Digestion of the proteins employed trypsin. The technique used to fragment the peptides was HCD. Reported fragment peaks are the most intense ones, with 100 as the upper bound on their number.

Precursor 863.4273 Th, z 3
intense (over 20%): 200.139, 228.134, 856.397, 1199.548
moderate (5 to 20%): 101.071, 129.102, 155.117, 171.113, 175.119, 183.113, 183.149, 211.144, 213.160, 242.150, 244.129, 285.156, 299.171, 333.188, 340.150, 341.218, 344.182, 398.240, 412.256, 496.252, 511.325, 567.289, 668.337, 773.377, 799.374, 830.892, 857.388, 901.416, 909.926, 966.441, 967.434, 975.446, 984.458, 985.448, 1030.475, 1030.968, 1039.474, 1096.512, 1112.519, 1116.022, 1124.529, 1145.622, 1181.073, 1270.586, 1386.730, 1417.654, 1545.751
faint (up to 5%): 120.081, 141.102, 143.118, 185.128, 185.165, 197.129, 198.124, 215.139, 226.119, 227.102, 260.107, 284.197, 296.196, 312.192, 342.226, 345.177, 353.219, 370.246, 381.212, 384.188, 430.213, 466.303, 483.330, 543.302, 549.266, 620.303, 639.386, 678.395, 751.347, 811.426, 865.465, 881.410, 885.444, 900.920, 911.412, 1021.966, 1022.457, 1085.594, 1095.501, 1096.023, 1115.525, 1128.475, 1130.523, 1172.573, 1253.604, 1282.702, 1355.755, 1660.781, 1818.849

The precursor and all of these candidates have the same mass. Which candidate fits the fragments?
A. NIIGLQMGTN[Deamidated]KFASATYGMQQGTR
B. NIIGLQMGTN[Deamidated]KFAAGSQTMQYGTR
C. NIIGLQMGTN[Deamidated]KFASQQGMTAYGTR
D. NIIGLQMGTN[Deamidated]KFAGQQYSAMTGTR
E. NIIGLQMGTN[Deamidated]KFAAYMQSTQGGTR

Final answer: C, NIIGLQMGTN[Deamidated]KFASQQGMTAYGTR. The number of matched b and y ions is 23 for A, 25 for B, 29 for C, 22 for D and 22 for E.

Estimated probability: 99%
Peaks accounted for:
- imm(Q), 101.071
- imm(F), 120.081
- IG-CO internal, 143.118
- IG internal, 171.113
- y1, 175.119
- a2, 200.139
- b2, 228.134
- LQ internal, 242.150
- N[Deamidated]K internal, 244.129
- QM internal, 260.107
- IIG internal, 284.197
- GLQ internal, 299.171
- y3, 333.188
- b3, 341.218
- TN[Deamidated]K internal, 345.177
- a4, 370.246
- b4-NH3, 381.212
- b4, 398.240
- IGLQ internal, 412.256
- GLQM internal, 430.213
- a5, 483.330
- y4, 496.252
- b5, 511.325
- y5, 567.289
- b6, 639.386
- y6, 668.337
- y14++, 773.377
- y7, 799.374
- y15++, 830.892
- y8, 856.397
- y16++, 881.410
- y17-H2O++, 900.920
- y17-NH3++, 901.416
- y17++, 909.926
- y9-H2O, 966.441
- y9-NH3, 967.434
- y18++, 975.446
- y9, 984.458
- y19-H2O++, 1030.475
- y19-NH3++, 1030.968
- y19++, 1039.474
- y20++, 1096.023
- y10, 1112.519
- y21-H2O++, 1115.525
- y21-NH3++, 1116.022
- y21++, 1124.529
- y22++, 1181.073
- y11, 1199.548
- y12, 1270.586
- y13, 1417.654
- y14, 1545.751
- y15, 1660.781
- y17, 1818.849